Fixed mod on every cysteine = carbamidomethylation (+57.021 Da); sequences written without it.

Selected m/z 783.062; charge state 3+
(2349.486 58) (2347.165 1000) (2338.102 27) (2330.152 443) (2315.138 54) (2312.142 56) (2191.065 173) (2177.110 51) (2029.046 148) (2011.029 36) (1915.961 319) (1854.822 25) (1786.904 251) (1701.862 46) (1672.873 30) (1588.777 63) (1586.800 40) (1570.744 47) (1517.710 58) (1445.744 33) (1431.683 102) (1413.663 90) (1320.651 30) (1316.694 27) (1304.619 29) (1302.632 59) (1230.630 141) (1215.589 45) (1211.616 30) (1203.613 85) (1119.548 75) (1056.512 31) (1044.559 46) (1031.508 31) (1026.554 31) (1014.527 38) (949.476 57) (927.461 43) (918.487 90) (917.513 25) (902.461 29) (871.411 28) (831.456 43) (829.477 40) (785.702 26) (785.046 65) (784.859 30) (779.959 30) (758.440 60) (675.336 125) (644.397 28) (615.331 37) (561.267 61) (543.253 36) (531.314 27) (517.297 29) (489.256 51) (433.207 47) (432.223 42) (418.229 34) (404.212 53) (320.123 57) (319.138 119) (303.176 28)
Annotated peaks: 303.176 is y2; 489.256 is y3; 675.336 is y4; 902.461 is y6; 1031.508 is y7; 1203.613 is b10; 1316.694 is b11; 1445.744 is b12; 1672.873 is b14
Possible sequences:
1) VLYHFLSSQQLENIWWQR (prob. 90%)
Theoretical neutral mass: 2346.1909 Da; Explained intensity: 8%; Cleavages seen: 6 of 17; Species: Homo sapiens; Order taken from the database: V1-Q10, N13-I14, Q17-R18

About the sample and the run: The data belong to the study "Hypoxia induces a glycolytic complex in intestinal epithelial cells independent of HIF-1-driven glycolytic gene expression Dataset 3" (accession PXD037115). Species sampled: Homo sapiens. Sample details: strain: Caco-2; material: cells. Digestion: trypsin. Mass spectrometer used: Q Exactive. These are deconvoluted peaks, so an ion of higher charge, the precursor included, can appear at its 1+ m/z.